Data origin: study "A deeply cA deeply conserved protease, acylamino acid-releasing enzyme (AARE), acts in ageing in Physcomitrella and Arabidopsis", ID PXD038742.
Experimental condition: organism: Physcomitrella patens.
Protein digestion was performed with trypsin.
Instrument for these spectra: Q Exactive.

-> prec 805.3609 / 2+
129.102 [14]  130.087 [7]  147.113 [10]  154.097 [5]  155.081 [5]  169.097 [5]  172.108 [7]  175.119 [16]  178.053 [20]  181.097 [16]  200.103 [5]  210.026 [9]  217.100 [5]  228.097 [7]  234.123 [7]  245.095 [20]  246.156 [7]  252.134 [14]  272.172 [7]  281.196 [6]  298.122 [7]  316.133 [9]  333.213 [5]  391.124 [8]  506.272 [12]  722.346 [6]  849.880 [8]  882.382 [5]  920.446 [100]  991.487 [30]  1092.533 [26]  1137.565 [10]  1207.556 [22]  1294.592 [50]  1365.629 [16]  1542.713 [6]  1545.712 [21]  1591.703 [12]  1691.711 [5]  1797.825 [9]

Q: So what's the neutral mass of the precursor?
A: Take the m/z, subtract 1.00728, multiply what remains by 2, and you get 1608.707 Da.

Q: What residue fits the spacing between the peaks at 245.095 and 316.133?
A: Between the peaks lies a gap of 71.038, matching alanine (A), for which the residue mass is 71.037.

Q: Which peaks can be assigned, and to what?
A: y1 +R = 175.119, y2 +P = 272.172, y4 +YA = 506.272, y6 +SE = 722.346, y8 +PT = 920.446, y9 +A = 991.487, y10 +T = 1092.533, y11 +D = 1207.556, y12 +S = 1294.592, y13 +A = 1365.629, b2 +M[+15.9949]P = 245.095, b3 +A = 316.133, b2-CH4SO = 181.097, b3-CH4SO = 252.134, b3-H2O = 298.122, a2 = 217.100, internal PA = 169.097

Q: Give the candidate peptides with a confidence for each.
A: M[+15.9949]PASDTAPTSEYAPR
Probability correct: 0.99

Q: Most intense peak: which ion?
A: At m/z 920.446 the ion is y8, which denotes the last 8 residues (PTSEYAPR), charge 1+.

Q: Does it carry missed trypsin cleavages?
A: The peptide contains none.